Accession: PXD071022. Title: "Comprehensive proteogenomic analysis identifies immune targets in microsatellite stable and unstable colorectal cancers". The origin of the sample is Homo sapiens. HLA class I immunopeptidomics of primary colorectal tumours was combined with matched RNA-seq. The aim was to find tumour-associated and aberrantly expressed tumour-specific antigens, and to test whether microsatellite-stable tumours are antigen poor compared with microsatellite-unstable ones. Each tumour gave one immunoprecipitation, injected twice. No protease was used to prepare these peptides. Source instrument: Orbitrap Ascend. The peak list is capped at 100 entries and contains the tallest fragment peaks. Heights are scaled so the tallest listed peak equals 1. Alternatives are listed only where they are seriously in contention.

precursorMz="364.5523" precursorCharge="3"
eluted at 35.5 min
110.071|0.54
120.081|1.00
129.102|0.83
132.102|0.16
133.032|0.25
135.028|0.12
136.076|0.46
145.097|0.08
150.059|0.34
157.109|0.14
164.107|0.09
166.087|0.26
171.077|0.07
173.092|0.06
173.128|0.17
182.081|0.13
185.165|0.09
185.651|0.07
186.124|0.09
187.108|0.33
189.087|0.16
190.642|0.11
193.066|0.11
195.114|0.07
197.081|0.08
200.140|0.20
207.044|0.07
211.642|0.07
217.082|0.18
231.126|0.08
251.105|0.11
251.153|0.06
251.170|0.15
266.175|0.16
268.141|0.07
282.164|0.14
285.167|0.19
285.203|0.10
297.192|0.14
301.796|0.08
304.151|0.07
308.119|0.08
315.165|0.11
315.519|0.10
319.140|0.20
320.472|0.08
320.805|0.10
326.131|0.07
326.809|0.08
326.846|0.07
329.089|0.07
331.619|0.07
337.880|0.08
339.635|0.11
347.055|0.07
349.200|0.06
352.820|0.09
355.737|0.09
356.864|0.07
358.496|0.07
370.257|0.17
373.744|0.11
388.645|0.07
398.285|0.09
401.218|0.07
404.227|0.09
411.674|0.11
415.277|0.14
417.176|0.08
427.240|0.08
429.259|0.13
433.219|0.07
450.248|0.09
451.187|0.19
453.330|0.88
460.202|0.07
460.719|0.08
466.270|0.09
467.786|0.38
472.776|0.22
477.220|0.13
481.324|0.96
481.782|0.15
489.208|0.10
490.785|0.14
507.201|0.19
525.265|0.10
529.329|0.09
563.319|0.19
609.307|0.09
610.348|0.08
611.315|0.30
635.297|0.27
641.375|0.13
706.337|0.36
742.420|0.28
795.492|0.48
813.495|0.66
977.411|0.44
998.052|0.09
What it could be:
1. RKLMPAKTF (90%)
Modified residues: none | Precursor error: +2.7 ppm | Share of listed intensity explained: 12% | Protein's organism: Homo sapiens | Neutral mass: 1090.635 Da | Stretches of unproven order: R1-K2, A6-T8
Ion assignments: F immonium (120.08), y1 (166.09), y5 (563.32), y5(2+) (282.16), b3-H2O(2+) (190.64), b2 (285.20), y7(2+) (404.23), b3 (398.29), b4 (529.33), y4 (466.27)